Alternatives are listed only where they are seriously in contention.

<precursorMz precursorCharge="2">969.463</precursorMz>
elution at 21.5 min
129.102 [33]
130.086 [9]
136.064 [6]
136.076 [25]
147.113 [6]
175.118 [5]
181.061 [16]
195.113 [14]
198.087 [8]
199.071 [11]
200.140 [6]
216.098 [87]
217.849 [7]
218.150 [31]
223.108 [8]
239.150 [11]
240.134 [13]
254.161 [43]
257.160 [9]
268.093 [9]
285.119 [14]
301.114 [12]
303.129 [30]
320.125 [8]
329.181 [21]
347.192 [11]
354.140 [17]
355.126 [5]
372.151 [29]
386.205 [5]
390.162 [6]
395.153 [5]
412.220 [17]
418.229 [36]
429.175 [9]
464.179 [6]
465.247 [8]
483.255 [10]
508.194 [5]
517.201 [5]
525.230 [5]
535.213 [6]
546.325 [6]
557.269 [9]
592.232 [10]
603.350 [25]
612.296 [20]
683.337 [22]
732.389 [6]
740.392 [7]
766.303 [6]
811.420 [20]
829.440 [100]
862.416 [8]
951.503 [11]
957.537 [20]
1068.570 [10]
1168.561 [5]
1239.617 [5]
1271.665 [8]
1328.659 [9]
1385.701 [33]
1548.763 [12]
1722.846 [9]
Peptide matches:
  SQSSYGGGEQKPEGKAEAK, probability 99%
Modified residues: none | Calculated mass: 1936.9126 Da | Bonds covered: 14 of 18 | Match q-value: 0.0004 | Cleavage: one end was not made by the enzyme
Peaks accounted for: y1+ (147.113), y2+ (218.150), y3+ (347.192), y4+ (418.229), y5+ (546.325), y6+ (603.350), y7+ (732.389), y8+ (829.440), y9+ (957.537), y12+ (1271.665), y14+ (1385.701), y15+ (1548.763), b2+ (216.098), b3+ (303.129), b4+ (390.162), y1-H2O+ (129.102), y1-NH3+ (130.086), y2-H2O+ (200.140), y3-H2O+ (329.181), y10-NH3+ (1068.570), b2-H2O+ (198.087), b2-NH3+ (199.071), b3-H2O+ (285.119), b4-H2O+ (372.151), b5-H2O+ (535.213), b6-H2O+ (592.232), int(QK) (257.160), int(GGGE) (301.114), int(EQK) (386.205), int(SSYG) (395.153), int(KPEG) (412.220), int(EQKP) (483.255), int(PEGKAE) (612.296), imm Y (136.076)

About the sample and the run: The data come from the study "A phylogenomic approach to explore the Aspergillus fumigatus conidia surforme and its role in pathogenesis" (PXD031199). Experimental condition: material: conidial surface peptides (trypsin shaving); medium: potato dextrose agar. The proteins were cleaved with trypsin. Instrument used: Q Exactive HF.